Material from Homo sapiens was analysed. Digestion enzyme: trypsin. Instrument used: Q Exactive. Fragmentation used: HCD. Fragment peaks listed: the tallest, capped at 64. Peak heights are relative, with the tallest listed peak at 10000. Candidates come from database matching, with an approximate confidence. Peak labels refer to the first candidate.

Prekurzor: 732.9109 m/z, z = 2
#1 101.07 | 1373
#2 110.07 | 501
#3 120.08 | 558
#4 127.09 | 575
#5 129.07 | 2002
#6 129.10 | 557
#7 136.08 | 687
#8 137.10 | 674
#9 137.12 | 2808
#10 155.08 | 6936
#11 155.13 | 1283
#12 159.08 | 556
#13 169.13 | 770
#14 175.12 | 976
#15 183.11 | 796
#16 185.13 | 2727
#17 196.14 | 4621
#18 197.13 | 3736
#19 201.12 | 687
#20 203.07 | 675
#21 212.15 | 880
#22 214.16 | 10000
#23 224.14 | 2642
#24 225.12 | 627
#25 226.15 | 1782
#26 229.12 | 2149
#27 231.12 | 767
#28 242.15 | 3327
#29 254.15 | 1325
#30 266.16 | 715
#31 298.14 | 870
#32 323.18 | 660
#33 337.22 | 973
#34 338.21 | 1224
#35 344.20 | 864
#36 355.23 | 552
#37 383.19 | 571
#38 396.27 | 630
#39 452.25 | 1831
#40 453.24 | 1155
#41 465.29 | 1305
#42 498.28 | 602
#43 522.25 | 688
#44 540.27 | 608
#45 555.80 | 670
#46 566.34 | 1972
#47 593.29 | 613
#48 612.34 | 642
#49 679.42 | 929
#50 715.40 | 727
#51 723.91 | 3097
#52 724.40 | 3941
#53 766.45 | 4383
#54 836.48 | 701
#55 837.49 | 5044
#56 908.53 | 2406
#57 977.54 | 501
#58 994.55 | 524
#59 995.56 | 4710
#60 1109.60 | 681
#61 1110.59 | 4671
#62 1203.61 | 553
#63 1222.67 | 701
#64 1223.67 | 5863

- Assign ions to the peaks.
  185.13	y1 +R[+10.0083]
465.29	y4 +GSK[+8.0142]
566.34	y5 +T
679.42	y6 +L
766.45	y7 +S
837.49	y8 +A
908.53	y9 +A
995.56	y10 +S
498.28	y10++
1110.59	y11 +D
555.80	y11++
1223.67	y12 +L
612.34	y12++
242.15	b2 +QI
355.23	b3 +L
977.54	y10-H2O
224.14	b2-H2O
225.12	b2-NH3
337.22	b3-H2O
338.21	b3-NH3
452.25	b4-H2O
453.24	b4-NH3
540.27	b5-NH3
101.07	a1
214.16	a2
723.91	precursor-H2O++
724.40	precursor-NH3++
159.08	int(SA)
183.11	int(SL-H2O)
201.12	int(SL)
203.07	int(DS)
229.12	int(LD)

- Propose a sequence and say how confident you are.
  QILDSAASLTGSK[+8.0142]R[+10.0083]
Certainty: 99%

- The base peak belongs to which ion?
  Assignment for m/z 214.16: a2, i.e. the first 2 residues (QI), charge 1+, minus CO.

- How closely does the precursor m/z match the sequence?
  The mass error is +0.7 ppm, as the calculated m/z is 732.9104.

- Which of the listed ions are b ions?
  b2 and b3.

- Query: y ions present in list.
  y1, y4, y5, y6, y7, y8, y9, y10, y11 and y12.